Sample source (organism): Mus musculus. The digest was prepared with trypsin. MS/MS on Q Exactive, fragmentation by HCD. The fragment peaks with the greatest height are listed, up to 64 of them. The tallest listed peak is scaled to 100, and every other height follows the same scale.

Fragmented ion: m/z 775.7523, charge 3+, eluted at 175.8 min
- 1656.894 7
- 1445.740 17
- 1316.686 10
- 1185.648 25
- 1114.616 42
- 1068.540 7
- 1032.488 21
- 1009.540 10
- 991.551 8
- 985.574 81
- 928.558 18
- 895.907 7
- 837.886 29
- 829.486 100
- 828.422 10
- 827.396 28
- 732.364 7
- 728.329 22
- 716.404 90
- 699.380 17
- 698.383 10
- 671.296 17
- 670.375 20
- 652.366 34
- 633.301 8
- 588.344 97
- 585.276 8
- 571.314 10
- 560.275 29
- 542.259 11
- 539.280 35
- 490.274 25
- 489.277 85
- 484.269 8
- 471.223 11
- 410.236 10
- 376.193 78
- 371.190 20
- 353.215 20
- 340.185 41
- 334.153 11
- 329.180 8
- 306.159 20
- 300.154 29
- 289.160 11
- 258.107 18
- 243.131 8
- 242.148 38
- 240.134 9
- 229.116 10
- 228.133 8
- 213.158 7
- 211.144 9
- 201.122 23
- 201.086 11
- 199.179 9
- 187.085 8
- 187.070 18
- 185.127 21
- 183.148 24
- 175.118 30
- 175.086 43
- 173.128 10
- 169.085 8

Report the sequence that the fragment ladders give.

In neutral form, the 3+ precursor at m/z 775.7523 has a mass of 2324.235 Da.

Reading from the C-terminal end, the y series starts at water plus a proton (19.018):
y1 175.118: +156.100 = R
y2 289.160: +114.042 = N
y3 376.193: +87.033 = S
y4 489.277: +113.084 = L/I
y5 588.344: +99.067 = V
y6 716.404: +128.060 = Q
y7 829.486: +113.082 = L/I
y8 928.558: +99.072 = V
y9 985.574: +57.016 = G
y10 1114.616: +129.042 = E
y11 1185.648: +71.032 = A
y12 1316.686: +131.038 = M
y13 1445.740: +129.054 = E
Remainder from the last y ion to MH+: 879.50 = a gap, left open

Start at 1.007 (a proton) and follow the b series from the N-terminus:
b2 185.127: +184.120 = perhaps A + L/I (order unknown)
b3 242.148: +57.021 = G
b4 371.190: +129.042 = E
b5 484.269: +113.079 = L/I
b6 571.314: +87.045 = S
b7 670.375: +99.061 = V
b(n) 1009.540: +339.165 = a gap, left open

Given the precursor mass, the b ion at 670.375 and the y ion at 1445.740 break bonds that are 210.13 apart: perhaps L/I + P (order unknown)

Partial sequence: <184.120>GELSV<210.13>EMAEGVLQVLSNR. Each L may be isoleucine.

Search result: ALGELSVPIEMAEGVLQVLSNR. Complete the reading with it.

184.120: AL, 184.121 by calculation
210.13: PI, 210.137 by calculation
Whole peptide: calculated 2324.241 Da, measured 2324.235.

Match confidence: near certain
Marked peaks: int. LS-28 at 173.128, y1 at 175.118, int. PI-28 at 183.148, b2 at 185.127, int. GE at 187.070, int. AE at 201.086, int. LS at 201.122, int. PI at 211.144, int. VL at 213.158, int. QV at 228.133, b3 at 242.148, int. EL at 243.131, int. AEG at 258.107, y2 at 289.160, int. LGE at 300.154, int. PIE at 340.185, b4 at 371.190, y3 at 376.193, int. PIEM at 471.223, b5 at 484.269, y4 at 489.277, int. PIEMA at 542.259, b6 at 571.314, y5 at 588.344, b7-18 at 652.366, b7 at 670.375, y6-18 at 698.383, y6-17 at 699.380, y6 at 716.404, y7 at 829.486, y8 at 928.558, y9 at 985.574, b10-18 at 991.551, b10 at 1009.540, y10 at 1114.616, y11 at 1185.648, y12 at 1316.686, y13 at 1445.740